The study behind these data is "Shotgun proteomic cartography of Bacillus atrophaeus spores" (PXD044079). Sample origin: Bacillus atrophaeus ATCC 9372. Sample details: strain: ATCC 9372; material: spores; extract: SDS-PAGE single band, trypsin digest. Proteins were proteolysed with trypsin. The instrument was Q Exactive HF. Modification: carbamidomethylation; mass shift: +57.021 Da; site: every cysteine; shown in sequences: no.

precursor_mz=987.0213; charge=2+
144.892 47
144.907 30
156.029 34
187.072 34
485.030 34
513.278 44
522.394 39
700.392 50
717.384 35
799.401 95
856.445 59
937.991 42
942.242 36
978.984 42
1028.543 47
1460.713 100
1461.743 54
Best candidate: VYIHGFLDGRDVGPQTAK, 0.90
Modified residues: none
Formula: C89H137N25O26
Theoretical neutral mass: 1972.0167 Da
Precursor error: +5.8 ppm
Order taken from the database: V1-I3, G5-D8, G9-D11, V12-K18
Fragment assignments: 513.278 b4; 700.392 y7; 799.401 y15++; 1028.543 y10